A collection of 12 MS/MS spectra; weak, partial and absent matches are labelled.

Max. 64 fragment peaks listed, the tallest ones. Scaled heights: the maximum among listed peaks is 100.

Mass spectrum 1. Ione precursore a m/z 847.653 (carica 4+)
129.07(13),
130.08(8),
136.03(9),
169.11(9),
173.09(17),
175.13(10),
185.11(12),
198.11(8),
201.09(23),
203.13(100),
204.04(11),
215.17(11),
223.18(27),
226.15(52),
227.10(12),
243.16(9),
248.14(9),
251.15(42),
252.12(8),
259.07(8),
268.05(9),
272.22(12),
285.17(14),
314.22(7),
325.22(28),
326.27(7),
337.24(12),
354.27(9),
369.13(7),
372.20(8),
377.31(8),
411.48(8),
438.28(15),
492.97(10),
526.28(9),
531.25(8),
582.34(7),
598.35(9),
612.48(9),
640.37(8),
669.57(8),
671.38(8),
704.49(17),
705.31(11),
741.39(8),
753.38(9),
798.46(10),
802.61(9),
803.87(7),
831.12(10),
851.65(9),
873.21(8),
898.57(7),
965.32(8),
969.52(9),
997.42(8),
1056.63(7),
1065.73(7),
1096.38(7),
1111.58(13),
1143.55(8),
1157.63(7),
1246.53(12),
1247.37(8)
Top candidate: no confident match

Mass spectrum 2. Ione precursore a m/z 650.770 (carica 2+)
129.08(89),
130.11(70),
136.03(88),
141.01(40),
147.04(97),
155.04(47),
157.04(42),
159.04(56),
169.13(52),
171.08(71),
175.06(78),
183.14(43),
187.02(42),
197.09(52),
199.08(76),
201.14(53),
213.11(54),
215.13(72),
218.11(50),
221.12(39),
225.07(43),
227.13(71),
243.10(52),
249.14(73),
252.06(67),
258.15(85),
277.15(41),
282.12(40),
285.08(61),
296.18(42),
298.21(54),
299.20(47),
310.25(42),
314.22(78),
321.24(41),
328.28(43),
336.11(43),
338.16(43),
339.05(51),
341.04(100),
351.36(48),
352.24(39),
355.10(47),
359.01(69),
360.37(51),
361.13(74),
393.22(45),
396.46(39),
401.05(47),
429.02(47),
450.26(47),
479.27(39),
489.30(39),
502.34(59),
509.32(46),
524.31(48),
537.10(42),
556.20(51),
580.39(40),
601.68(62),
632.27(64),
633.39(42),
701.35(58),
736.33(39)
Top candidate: unidentified

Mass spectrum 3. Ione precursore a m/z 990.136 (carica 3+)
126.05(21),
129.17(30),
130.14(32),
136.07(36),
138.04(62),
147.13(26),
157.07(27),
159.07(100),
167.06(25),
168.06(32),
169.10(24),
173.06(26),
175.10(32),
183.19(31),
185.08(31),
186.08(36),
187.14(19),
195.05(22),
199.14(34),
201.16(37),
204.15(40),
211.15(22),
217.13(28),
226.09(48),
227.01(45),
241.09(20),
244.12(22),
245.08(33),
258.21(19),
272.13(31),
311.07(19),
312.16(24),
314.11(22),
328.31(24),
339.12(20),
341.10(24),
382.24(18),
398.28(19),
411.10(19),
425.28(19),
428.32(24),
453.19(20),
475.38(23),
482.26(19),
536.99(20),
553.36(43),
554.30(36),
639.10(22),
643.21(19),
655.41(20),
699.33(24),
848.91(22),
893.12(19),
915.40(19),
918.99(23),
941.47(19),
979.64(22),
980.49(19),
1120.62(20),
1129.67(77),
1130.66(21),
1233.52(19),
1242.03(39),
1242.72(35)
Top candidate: unknown

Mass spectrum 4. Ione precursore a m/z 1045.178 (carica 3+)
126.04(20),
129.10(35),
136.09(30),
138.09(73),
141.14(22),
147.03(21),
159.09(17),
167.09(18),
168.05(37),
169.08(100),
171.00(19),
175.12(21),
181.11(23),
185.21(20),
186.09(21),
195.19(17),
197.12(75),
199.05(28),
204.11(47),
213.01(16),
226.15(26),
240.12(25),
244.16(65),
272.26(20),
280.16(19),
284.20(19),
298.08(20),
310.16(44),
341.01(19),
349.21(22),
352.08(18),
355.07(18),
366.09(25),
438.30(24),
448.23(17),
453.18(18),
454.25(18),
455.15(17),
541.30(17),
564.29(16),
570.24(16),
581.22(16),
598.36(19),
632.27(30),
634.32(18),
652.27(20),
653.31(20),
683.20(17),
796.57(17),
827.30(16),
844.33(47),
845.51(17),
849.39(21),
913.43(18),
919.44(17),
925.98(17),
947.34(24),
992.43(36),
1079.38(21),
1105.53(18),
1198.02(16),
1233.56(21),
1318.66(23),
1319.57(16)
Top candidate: no reliable match

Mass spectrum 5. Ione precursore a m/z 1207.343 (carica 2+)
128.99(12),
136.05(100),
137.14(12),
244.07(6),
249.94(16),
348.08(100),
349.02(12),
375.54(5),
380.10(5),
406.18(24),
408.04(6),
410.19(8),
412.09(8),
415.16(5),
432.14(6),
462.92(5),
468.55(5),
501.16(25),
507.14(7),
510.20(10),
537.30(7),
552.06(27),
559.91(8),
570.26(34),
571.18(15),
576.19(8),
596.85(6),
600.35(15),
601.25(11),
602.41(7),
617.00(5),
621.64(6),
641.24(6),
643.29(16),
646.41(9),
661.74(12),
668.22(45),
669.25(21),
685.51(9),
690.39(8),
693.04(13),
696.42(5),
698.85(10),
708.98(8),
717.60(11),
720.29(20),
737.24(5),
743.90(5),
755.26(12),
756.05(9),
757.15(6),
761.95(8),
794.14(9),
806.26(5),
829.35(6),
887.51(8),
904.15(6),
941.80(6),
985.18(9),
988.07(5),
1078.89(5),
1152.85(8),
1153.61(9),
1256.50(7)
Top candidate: unassigned

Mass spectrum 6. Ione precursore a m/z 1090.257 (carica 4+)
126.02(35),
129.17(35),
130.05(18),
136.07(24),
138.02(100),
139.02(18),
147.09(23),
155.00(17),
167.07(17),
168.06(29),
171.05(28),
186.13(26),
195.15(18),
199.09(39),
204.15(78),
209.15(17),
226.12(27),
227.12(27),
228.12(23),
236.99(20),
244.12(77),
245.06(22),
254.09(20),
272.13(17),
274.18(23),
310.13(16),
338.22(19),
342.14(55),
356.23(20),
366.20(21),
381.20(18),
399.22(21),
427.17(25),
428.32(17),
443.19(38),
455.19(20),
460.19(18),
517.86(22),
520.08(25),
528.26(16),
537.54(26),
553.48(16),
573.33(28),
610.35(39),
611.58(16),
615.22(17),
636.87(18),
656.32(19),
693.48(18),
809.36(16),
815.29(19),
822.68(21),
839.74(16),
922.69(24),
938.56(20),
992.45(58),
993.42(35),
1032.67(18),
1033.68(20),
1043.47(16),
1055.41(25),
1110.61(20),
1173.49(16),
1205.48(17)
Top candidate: unidentified

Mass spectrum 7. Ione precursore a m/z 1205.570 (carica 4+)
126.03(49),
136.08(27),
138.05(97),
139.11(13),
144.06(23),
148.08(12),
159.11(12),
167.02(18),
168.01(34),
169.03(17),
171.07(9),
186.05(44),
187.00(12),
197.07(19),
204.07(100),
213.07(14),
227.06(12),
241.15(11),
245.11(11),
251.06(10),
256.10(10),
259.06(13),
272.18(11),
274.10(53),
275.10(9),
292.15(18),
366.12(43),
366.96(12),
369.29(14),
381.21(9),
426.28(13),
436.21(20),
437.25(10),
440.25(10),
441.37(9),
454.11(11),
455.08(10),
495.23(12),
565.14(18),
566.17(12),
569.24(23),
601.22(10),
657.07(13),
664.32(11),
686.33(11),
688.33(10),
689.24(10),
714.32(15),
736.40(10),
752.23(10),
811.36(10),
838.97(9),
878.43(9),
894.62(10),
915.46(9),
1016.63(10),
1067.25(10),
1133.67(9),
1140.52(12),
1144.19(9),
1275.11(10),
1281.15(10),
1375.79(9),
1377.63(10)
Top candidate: no reliable match

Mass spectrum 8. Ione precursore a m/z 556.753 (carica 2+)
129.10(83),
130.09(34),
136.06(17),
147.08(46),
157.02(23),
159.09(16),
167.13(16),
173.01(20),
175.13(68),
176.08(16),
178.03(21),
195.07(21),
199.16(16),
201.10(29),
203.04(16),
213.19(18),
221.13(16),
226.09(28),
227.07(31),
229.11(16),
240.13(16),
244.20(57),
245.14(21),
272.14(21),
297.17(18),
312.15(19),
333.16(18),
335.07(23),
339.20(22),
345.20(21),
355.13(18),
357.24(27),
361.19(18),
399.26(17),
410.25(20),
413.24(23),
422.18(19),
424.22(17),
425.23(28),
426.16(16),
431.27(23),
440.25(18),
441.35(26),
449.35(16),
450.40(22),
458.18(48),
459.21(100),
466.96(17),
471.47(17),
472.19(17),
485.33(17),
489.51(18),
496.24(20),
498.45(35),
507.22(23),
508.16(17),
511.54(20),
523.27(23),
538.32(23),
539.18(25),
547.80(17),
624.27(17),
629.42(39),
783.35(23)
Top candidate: K[Acetyl]S[Phospho]QTSTNPK
Match probability: 0.85
Close rivals: K[Acetyl]SQTST[Phospho]NPK 0.10
Localization is not certain.
Elemental formula: C42H74N13O20P | Bonds covered: 3 of 8 | Organism: Mus musculus
Peak annotations (best match):
mz,ion
129.10,y1-H2O+
147.08,y1+
226.09,y2-H2O+
240.13,b2-H3PO4+
244.20,y2+
459.21,y4+
547.80,p-H2O++

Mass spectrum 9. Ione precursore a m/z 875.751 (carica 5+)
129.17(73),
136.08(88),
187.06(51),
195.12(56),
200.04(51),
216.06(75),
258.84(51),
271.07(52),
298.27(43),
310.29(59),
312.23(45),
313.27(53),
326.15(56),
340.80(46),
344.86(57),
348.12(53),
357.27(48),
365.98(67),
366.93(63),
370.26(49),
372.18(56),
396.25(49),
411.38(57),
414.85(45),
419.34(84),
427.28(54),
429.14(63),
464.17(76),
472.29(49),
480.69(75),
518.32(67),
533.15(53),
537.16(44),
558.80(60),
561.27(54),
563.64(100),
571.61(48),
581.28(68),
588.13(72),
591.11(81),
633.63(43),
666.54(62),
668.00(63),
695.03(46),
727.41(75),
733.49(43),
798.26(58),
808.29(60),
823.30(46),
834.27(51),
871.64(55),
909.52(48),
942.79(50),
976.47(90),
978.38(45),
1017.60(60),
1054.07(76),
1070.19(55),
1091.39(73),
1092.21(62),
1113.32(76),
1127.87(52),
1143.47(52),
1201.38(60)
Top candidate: unknown

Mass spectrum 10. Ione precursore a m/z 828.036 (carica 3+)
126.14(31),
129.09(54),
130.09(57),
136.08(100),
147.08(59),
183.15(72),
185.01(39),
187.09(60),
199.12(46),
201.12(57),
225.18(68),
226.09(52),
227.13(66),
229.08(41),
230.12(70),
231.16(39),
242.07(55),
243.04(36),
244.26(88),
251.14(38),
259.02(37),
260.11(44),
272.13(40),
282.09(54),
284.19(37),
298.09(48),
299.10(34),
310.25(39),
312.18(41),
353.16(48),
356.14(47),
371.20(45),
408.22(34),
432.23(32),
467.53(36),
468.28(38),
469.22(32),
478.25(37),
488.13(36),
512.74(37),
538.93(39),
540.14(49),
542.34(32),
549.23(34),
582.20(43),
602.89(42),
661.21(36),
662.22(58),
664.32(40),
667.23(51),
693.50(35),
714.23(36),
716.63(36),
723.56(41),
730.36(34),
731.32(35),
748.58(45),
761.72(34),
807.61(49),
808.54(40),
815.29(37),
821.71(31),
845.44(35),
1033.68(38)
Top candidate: no peptide assigned

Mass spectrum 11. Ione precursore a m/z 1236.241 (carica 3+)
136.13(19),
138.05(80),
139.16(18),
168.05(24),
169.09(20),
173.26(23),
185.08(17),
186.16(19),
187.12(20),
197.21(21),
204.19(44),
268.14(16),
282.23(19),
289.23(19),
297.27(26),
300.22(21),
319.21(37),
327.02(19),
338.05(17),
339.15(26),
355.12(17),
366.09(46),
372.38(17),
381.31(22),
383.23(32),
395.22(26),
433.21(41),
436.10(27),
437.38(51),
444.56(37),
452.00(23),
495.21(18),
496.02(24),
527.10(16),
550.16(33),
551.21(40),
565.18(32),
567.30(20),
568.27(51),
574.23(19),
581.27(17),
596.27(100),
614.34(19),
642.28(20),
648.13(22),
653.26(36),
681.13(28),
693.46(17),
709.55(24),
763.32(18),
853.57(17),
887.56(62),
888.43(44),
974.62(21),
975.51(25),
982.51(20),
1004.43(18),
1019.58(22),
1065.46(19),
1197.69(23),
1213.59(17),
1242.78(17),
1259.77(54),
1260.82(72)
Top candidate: no confident match

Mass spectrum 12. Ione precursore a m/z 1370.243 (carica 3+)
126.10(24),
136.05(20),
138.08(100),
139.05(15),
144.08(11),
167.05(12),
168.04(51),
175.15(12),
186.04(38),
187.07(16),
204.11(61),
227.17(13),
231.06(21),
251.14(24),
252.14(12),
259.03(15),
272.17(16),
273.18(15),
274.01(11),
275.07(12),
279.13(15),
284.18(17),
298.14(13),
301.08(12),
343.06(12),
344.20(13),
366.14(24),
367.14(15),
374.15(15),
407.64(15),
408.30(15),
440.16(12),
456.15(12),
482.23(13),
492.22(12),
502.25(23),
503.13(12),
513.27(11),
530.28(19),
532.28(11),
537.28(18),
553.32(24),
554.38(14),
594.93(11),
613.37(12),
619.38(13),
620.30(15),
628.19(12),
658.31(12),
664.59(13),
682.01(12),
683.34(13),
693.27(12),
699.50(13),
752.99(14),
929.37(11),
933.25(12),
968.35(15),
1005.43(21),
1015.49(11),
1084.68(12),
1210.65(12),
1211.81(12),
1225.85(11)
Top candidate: unidentified

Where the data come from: The sample was sourced from Mus musculus. Tandem mass spectra were obtained on Orbitrap Fusion Lumos. Fragments were measured at unit resolution, so match them within 0.5 m/z.